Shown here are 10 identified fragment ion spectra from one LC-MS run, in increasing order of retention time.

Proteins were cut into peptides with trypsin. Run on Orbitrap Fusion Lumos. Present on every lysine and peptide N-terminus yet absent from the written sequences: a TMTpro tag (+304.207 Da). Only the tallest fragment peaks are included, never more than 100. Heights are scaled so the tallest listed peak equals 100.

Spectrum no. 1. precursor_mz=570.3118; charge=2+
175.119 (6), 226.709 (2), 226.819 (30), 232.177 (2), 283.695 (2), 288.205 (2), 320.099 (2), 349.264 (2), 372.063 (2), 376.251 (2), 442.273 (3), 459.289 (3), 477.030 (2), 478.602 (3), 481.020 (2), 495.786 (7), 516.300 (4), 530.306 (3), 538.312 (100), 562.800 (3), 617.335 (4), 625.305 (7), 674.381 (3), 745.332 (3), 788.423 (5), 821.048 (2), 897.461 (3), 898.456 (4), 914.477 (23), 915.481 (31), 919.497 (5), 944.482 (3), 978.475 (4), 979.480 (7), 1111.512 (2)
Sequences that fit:
  AM(ox)SQNLR	probable, 90%
Matched intensity: 45%
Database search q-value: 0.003
Precursor neutral mass: 1138.609 Da
Marked peaks: y1 (175.119); y2 (288.205); b1 (376.251); b2-CH4SO (459.289); y4 (530.306); p-CH4SO^2 (538.312); y5 (617.335); b4-CH4SO (674.381); b5-CH4SO (788.423)

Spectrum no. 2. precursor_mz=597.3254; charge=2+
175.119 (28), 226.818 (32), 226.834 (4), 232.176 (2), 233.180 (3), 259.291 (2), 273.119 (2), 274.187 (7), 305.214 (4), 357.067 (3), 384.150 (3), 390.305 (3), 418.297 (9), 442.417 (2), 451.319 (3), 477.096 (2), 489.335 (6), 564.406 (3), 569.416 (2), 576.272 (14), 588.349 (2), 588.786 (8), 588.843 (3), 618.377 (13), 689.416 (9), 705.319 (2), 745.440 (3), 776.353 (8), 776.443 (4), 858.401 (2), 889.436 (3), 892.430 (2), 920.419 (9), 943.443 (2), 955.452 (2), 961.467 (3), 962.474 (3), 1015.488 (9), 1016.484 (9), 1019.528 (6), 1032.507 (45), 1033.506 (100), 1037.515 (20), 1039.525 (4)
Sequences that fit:
  LAEASQDR	confident, 99%
Matched intensity: 27%
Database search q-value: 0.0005
Precursor neutral mass: 1192.636 Da
Marked peaks: y1 (175.119); y2-NH3 (273.119); tag ion (305.214); a1 (390.305); b1 (418.297); b2 (489.335); y5 (576.272); b3 (618.377); b4 (689.416); y6 (705.319); y7 (776.353); b5 (776.443); b7 (1019.528)

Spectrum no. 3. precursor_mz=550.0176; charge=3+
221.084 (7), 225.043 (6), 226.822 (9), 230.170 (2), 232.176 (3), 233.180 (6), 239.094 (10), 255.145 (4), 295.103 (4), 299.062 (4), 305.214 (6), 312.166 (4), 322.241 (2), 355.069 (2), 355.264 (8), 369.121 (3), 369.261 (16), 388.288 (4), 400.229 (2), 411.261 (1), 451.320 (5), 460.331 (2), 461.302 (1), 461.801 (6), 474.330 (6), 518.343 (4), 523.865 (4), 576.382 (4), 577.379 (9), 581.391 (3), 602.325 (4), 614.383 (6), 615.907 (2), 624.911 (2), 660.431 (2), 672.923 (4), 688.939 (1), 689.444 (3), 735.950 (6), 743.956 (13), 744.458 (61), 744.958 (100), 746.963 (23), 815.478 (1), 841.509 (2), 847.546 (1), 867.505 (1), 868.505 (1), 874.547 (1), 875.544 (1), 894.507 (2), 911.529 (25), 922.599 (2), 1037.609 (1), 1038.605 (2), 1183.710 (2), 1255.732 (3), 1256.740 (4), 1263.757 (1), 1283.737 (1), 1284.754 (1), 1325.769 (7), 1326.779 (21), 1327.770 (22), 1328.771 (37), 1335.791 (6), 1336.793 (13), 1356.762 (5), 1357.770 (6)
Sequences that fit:
  KPLVTTAGPR	probable, 90%
Matched intensity: 15%
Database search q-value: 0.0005
Precursor neutral mass: 1647.031 Da
Marked peaks: y2-NH3 (255.145); tag ion (305.214); y3-NH3 (312.166); b1^2 (369.261); y4 (400.229); b3^2 (474.330); b4^2 (523.865); y6 (602.325); b6-H2O^2 (615.907); b6^2 (624.911); b7^2 (660.431); b8^2 (688.939); y9-NH3 (894.507); y9 (911.529)

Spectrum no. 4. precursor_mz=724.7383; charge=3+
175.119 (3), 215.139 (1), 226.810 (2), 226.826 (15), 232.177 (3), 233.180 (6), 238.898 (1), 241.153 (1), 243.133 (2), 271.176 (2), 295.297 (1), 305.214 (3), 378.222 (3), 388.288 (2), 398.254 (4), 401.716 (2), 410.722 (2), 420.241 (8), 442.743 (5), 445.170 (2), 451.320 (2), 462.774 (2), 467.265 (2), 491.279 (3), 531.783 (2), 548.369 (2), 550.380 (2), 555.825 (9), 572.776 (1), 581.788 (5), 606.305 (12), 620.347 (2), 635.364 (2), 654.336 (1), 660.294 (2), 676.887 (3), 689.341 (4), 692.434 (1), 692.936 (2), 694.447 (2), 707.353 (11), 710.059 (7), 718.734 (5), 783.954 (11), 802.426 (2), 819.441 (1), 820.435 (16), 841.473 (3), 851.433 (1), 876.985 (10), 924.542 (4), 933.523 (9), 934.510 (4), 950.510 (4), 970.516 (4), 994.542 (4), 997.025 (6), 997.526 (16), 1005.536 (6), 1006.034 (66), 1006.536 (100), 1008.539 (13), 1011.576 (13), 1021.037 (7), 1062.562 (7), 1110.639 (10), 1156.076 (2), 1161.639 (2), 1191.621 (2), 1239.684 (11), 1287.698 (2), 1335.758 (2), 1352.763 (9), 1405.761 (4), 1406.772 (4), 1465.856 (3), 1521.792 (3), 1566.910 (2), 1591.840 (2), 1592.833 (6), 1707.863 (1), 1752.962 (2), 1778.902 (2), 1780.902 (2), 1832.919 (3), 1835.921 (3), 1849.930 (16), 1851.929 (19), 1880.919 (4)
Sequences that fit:
  DADTLLEVSETSKR	confident, 99%
Matched intensity: 33%
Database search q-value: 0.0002
Precursor neutral mass: 2171.193 Da
Marked peaks: y1 (175.119); tag ion (305.214); y4^2 (398.254); b1 (420.241); y5^2 (462.774); b2 (491.279); y7^2 (555.825); b3 (606.305); y8^2 (620.347); y9^2 (676.887); b4-H2O (689.341); y3 (694.447); b4 (707.353); p-H2O^3 (718.734); y11^2 (783.954); b5-H2O (802.426); b5 (820.435); y12^2 (841.473); y13^2 (876.985); y5 (924.542); b6 (933.523); y6-NH3 (994.542); y6 (1011.576); b7 (1062.562); y7 (1110.639); b8 (1161.639); y8 (1239.684); y9 (1352.763); y10 (1465.856); y11 (1566.910); y13 (1752.962)

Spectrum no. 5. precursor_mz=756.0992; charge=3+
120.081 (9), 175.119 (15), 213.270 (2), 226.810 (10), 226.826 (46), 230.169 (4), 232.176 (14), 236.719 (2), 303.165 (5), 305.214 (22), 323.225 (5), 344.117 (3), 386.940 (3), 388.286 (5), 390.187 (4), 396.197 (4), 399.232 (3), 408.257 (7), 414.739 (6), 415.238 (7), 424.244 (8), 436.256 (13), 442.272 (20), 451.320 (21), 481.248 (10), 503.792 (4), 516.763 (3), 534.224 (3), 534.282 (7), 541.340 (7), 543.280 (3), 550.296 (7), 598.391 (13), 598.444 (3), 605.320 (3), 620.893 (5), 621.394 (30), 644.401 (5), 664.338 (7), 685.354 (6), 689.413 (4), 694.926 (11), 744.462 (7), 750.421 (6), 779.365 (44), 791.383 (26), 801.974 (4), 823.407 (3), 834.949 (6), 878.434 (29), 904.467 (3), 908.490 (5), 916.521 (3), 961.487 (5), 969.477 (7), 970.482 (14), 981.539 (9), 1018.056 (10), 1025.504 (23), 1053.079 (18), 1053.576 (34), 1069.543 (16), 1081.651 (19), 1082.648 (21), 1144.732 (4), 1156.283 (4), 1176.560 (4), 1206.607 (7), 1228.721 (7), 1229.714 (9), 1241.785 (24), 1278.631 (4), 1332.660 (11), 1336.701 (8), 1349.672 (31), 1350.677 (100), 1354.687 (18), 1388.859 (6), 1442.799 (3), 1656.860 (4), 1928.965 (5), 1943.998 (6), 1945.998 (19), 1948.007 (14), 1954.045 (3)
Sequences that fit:
  MNNDVFPNKFK	confident, 99%
Matched intensity: 31%
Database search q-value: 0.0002
Precursor neutral mass: 2265.276 Da
Marked peaks: imm. F (120.081); tag ion (305.214); NND internal (344.117); a1 (408.257); b1 (436.256); y1 (451.320); b2 (550.296); y2 (598.391); y5^2 (621.394); PNK internal (644.401); b3 (664.338); y6^2 (694.926); y7^2 (744.462); p-NH3^3 (750.421); b4 (779.365); y8^2 (801.974); b9^2 (834.949); b5 (878.434); b10^2 (908.490); b6 (1025.504); y4 (1144.732); y5 (1241.785); y6 (1388.859)

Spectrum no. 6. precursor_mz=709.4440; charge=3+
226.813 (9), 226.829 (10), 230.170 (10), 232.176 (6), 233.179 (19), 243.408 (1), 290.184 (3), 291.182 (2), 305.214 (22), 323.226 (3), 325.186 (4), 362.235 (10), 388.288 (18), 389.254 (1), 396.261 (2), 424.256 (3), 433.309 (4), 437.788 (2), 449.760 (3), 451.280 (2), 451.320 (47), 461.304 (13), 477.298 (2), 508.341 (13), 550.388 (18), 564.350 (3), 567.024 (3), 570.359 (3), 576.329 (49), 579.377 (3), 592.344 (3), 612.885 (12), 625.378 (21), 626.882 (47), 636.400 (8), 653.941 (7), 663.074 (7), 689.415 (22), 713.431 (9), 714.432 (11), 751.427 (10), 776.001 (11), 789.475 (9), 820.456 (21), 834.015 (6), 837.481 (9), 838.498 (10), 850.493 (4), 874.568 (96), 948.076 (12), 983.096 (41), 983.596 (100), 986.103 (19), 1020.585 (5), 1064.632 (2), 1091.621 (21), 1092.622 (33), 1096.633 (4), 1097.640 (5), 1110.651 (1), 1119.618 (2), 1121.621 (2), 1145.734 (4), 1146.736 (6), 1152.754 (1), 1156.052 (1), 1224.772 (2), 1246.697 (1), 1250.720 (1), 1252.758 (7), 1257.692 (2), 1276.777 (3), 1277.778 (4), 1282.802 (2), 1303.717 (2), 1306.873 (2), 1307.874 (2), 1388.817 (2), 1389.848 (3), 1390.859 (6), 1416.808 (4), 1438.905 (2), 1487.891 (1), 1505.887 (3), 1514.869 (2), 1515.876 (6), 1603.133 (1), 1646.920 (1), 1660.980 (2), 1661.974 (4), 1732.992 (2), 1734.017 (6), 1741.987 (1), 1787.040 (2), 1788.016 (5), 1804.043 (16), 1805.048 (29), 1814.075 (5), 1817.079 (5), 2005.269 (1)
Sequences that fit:
  GVDIMKPGGLVK	confident, 99%
Matched intensity: 38%
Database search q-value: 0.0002
Precursor neutral mass: 2125.310 Da
Marked peaks: tag ion (305.214); PGGL internal (325.186); b1 (362.235); PGGLV internal (424.256); a2 (433.309); y6^2 (437.788); y1 (451.320); b2 (461.304); y2 (550.388); b3 (576.329); b6^2 (626.882); y7^2 (653.941); b4 (689.415); y9^2 (776.001); b5 (820.456); y6 (874.568); b6 (1252.758); y7 (1306.873); y7+i (1307.874); b8-H2O (1388.817)

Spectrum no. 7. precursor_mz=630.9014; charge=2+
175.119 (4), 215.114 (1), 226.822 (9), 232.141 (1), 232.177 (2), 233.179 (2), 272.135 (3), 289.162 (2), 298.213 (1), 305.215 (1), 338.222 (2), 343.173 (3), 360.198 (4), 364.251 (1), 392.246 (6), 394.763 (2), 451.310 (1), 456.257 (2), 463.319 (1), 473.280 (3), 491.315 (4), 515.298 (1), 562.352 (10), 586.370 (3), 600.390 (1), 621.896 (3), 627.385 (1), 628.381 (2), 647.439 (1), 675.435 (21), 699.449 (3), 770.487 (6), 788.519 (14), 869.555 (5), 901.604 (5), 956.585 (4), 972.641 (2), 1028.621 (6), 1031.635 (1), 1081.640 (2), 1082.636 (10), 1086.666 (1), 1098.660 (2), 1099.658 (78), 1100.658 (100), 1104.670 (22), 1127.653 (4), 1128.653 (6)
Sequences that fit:
  SVALILAGGR	confident, 99%
Matched intensity: 30%
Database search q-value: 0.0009
Precursor neutral mass: 1259.788 Da
Marked peaks: y1 (175.119); y2-NH3 (215.114); y2 (232.141); y3-NH3 (272.135); y3 (289.162); ALI internal (298.213); tag ion (305.215); y4-NH3 (343.173); y4 (360.198); a1 (364.251); b1 (392.246); y5-NH3 (456.257); a2 (463.319); y5 (473.280); b2 (491.315); b3 (562.352); y6 (586.370); p-H2O^2 (621.896); a4 (647.439); b4 (675.435); y7 (699.449); y8 (770.487); b5 (788.519); y9 (869.555); b6 (901.604); b7 (972.641)

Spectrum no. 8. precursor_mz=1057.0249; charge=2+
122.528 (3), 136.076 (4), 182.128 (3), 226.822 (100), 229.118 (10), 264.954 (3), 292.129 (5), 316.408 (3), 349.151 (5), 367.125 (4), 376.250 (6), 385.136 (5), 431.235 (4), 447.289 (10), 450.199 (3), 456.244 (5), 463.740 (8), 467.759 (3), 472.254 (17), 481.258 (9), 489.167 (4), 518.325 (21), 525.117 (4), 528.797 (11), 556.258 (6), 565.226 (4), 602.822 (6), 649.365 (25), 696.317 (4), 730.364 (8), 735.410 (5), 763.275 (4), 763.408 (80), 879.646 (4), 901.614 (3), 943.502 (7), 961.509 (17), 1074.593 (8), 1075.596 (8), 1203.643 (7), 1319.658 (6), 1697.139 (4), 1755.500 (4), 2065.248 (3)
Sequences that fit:
  AAAMNPTLEDTGYQVEV	confident, 99%
Matched intensity: 50%
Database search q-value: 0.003
Precursor neutral mass: 2112.035 Da
Marked peaks: imm. Y (136.076); y2-H2O (229.118); YQ internal (292.129); GYQ internal (349.151); b1 (376.250); b2 (447.289); TGYQ internal (450.199); y4-H2O (456.244); b3 (518.325); PTLED internal (556.258); b4 (649.365); a5 (735.410); b5 (763.408); b7-H2O (943.502); b7 (961.509); b8 (1074.593); b8+i (1075.596); b9 (1203.643)

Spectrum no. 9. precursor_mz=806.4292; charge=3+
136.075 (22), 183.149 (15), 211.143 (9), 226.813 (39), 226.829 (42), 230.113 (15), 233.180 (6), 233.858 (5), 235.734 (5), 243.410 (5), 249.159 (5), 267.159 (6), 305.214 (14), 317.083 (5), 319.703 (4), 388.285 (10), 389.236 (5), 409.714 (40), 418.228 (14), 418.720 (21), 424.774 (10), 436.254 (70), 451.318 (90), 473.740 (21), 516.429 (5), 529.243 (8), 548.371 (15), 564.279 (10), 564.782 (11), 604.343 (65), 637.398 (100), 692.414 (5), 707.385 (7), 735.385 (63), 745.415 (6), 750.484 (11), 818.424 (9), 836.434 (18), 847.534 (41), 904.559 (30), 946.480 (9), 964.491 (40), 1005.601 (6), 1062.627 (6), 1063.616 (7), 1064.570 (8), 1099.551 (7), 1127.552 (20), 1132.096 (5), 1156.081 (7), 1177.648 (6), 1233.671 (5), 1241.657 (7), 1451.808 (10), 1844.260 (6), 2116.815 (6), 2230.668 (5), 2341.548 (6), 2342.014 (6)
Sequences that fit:
  MPAMTQYIDGTGPLWK	confident, 99%
Matched intensity: 64%
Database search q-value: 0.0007
Precursor neutral mass: 2416.266 Da
Marked peaks: imm. Y (136.075); PL-CO internal (183.149); PL internal (211.143); TQ internal (230.113); tag ion (305.214); b1 (436.254); y1 (451.318); PAMTQ internal (529.243); b3 (604.343); y2 (637.398); a4 (707.385); b4 (735.385); y3 (750.484); b5-H2O (818.424); b5 (836.434); y4 (847.534); y5 (904.559); b6-H2O (946.480); b6 (964.491); y6 (1005.601); y7 (1062.627); b7 (1127.552); y8 (1177.648)

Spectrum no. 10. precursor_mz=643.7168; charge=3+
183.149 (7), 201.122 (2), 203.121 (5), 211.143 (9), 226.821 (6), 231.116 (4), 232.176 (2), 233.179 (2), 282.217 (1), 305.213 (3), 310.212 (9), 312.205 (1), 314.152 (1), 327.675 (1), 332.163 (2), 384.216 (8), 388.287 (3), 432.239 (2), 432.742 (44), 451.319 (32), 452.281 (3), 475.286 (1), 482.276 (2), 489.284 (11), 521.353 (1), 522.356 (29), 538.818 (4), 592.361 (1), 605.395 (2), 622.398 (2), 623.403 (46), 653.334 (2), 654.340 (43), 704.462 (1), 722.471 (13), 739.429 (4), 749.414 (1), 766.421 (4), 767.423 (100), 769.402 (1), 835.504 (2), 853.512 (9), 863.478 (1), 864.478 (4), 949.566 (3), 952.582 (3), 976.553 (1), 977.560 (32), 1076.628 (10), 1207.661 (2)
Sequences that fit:
  FSDIPIVMVTAK	confident, 99%
Matched intensity: 79%
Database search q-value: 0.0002
Precursor neutral mass: 1928.129 Da
Marked peaks: IP-CO internal (183.149); VT internal (201.122); VM-CO internal (203.121); IP internal (211.143); VM internal (231.116); tag ion (305.213); PIV internal (310.212); y3^2 (312.205); MVT-H2O internal (314.152); MVT internal (332.163); y1 (451.319); b1 (452.281); y2 (522.356); y3-H2O (605.395); y3 (623.403); b3 (654.340); y4-H2O (704.462); y4 (722.471); y11^2 (739.429); b4-H2O (749.414); b4 (767.423); y5-H2O (835.504); y5 (853.512); b5 (864.478); a6 (949.566); y6 (952.582); b6 (977.560); b7 (1076.628); b8 (1207.661)